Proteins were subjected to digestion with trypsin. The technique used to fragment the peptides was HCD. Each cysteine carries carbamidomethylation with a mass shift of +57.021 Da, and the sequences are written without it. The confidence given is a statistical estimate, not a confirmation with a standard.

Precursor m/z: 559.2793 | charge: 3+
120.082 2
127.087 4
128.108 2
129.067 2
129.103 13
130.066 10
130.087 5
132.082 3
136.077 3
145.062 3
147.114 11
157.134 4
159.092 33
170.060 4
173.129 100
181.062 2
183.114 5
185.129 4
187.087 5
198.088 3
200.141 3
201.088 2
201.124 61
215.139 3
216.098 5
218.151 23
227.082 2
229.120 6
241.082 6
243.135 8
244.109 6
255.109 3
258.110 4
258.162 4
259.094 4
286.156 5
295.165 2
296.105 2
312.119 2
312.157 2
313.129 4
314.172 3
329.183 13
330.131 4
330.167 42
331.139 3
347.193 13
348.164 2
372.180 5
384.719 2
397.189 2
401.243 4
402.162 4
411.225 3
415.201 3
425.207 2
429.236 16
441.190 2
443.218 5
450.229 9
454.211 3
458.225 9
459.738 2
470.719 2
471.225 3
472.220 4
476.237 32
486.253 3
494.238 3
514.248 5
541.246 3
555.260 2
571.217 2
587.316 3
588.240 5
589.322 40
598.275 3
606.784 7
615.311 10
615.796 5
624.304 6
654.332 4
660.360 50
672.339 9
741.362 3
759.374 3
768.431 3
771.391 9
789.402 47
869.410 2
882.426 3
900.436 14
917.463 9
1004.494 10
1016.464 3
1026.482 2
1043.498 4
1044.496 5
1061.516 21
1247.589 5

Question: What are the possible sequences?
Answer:
1) SLEVWGSQEALEEAK (firm)

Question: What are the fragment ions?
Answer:
129.10	y1-H2O
130.09	y1-NH3
145.06	internal-GS
147.11	y1
157.13	internal-AL-CO
159.09	W immonium
173.13	a2
183.11	b2-H2O
185.13	internal-AL
198.09	internal-SQ-H2O
200.14	y2-H2O
201.09	internal-EA
201.12	b2
215.14	internal-LE-CO
216.10	internal-SQ
218.15	y2
229.12	internal-EV
241.08	internal-EE-H2O
243.14	internal-LE
244.11	internal-WG
258.11	internal-QE
259.09	internal-EE
286.16	y5-H2O++
295.17	y5++
312.12	internal-EEA-H2O
312.16	b3-H2O
313.13	internal-WGS-H2O
314.17	internal-EAL
329.18	y3-H2O
330.13	internal-EEA
330.17	b3
331.14	internal-WGS
347.19	y3
372.18	internal-LEE
397.19	internal-EVW-H2O
401.24	a4
402.16	internal-GSQE
411.23	b4-H2O
415.20	internal-EVW
429.24	b4
443.22	internal-EALE
450.23	y8-H2O++
458.23	y4-H2O
472.22	internal-EVWG
476.24	y4
494.24	y9-NH3++
589.32	y5
615.31	b5
624.30	y11++
654.33	b6-H2O
660.36	y6
672.34	b6
741.36	b7-H2O
759.37	b7
771.39	y7-H2O
789.40	y7
900.44	y8-NH3
917.46	y8
1004.49	y9
1016.46	b9
1043.50	y10-H2O
1044.50	y10-NH3
1061.52	y10
1247.59	y11

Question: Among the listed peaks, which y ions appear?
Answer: y1, y2, y3, y4, y5, y6, y7, y8, y9, y10 and y11.

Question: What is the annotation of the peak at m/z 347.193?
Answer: The ion at m/z 347.193 is y3, corresponding to the last 3 residues (EAK), charge 1+.

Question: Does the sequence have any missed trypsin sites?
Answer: No.